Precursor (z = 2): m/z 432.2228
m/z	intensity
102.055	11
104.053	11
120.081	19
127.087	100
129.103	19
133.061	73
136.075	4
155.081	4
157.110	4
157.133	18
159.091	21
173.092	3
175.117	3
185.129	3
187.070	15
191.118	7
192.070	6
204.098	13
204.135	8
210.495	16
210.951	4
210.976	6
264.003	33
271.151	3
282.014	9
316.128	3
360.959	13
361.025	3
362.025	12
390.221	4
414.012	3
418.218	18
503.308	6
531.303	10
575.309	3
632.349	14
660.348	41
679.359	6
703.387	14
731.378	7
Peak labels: y1 +N at 133.061, y2 +A at 204.098, b2 +RN at 271.151, b3 +F at 418.218, b4 +I at 531.303, b5 +E at 660.348, b6 +A at 731.378, y2-NH3 at 187.070, a3 at 390.221, a4 at 503.308, a5 at 632.349, a6 at 703.387, Imm-E at 102.055, Imm-F at 120.081
Assignment: RNFIEAN (0.98)
Mods: none | Explained intensity: 43% | Organism: Bacillus subtilis | Observed mass: 862.431 Da | Termini: one end was not made by the enzyme | Residues whose order the peaks leave open: R1-N2

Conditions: The sample was sourced from Bacillus subtilis subsp. subtilis str. 168. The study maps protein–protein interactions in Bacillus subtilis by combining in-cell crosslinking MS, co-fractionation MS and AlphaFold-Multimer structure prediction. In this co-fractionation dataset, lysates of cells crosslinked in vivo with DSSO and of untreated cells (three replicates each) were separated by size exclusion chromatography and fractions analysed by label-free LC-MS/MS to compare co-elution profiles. Recorded for this sample: strain: 168. Proteolysis was carried out with trypsin. Instrument used: Q Exactive.